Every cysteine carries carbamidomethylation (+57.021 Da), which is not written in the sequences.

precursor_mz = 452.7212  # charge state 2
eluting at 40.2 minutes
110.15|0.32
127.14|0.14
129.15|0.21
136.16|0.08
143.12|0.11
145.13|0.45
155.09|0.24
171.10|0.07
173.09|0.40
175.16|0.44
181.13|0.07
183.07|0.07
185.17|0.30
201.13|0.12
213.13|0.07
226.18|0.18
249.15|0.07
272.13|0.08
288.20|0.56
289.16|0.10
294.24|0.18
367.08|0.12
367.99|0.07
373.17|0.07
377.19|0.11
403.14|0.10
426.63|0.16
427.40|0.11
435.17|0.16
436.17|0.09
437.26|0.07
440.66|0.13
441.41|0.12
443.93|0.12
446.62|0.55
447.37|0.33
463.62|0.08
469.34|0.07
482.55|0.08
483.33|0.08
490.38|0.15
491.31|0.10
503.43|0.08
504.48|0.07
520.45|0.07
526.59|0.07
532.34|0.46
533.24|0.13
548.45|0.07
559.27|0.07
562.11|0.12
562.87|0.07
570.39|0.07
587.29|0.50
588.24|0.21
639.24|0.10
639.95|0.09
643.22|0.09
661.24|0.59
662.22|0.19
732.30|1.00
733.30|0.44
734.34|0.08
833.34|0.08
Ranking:
- ATAEEDLR 0.99
Modified residues: none
Formula: C36H61N11O16
Monoisotopic mass: 903.4298 Da
Error: -2.1 ppm
Share of listed intensity explained: 46%
Backbone bonds with an ion: 7 of 7
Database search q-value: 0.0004
Protein: Arf-GAP with GTPase, ANK repeat and PH domain-containing protein 1 (Agap1, Q8BXK8)
Residues: 739-746
Stretches of unproven order: none
Fragment annotation:
- y6, 732.30
- y5, 661.24
- y2, 288.20
- y4, 532.34
- a2, 145.13
- y1, 175.16
- y6 M+1, 733.30
- b2, 173.09
- b2-H2O, 155.09
- y5 M+1, 662.22
- b3-H2O, 226.18
- y4 M+1, 533.24
- precursor-H2O^2+, 443.93
- y3, 403.14
- y7, 833.34
- b4, 373.17

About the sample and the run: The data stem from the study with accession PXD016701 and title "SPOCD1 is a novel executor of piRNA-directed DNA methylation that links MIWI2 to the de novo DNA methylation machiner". Sample species: Mus musculus. The study asks how the piRNA-guided protein MIWI2 directs de novo DNA methylation of young transposable elements in male foetal germ cells. Anti-HA affinity purifications from foetal testes of mice carrying HA-tagged SPOCD1 were compared with the same purification from wild-type testes to find SPOCD1-associated proteins, with lysates treated with benzonase. The sample: material: foetal testis; time: embryonic day 16.5; genotype: Spocd1 HA-tagged (Spocd1HA/+); treatment: benzonase; extract: anti-HA immunoprecipitation. The proteins had been digested by trypsin. Tandem mass spectra were obtained on Orbitrap Fusion Lumos by means of HCD fragmentation. Fragment m/z values are accurate only to about 0.5.